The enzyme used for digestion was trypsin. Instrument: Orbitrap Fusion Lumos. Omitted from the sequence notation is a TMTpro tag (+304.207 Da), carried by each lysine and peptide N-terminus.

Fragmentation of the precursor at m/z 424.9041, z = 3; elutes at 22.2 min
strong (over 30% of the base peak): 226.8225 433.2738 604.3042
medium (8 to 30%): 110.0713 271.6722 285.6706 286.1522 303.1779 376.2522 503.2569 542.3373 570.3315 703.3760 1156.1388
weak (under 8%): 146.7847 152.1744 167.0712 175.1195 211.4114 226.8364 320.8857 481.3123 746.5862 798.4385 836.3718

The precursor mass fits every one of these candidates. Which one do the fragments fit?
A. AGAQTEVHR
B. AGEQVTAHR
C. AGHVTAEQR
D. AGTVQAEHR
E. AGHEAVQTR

Choose C, AGHVTAEQR. The matched b and y ions number 3 for A, 3 for B, 9 for C, 3 for D and 6 for E.

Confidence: 0.99
Peak labels:
433.2738  b2
604.3042  y5
110.0713  Imm-H
285.6706  b3^2+
503.2569  y4
303.1779  y2
703.3760  y6
570.3315  b3
376.2522  b1
286.1522  y2-NH3
542.3373  a3
175.1195  y1